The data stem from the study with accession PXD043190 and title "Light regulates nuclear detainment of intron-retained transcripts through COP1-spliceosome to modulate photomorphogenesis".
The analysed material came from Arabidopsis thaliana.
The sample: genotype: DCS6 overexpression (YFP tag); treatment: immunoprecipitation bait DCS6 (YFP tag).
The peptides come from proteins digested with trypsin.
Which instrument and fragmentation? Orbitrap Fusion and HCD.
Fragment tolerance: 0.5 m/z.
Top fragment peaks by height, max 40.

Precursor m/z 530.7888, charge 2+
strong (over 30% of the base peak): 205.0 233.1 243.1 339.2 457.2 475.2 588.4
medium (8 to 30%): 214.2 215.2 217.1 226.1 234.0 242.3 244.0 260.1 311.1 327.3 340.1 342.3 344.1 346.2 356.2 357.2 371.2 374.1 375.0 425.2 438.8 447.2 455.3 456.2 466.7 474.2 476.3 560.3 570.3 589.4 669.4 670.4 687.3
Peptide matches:
#1 TMLEIVNQL (99%)
Formula: C46H81N11O15S
Monoisotopic mass: 1059.5634 Da
Error: -0.4 ppm
From protein: 26S proteasome regulatory subunit 7 homolog A (RPT1A, Q9SSB5)
Position in protein: 291-299
Cleavage: one end was not made by the enzyme
Stretches of unproven order: T1-M2, Q8-L9
Annotation:
205.0 → a2
233.1 → b2
243.1 → y2-NH3
260.1 → y2
346.2 → b3
356.2 → y3-H2O
374.1 → y3
457.2 → b4-H2O
475.2 → b4
476.3 → b4 isotope
570.3 → b5-H2O
588.4 → b5
669.4 → b6-H2O
687.3 → b6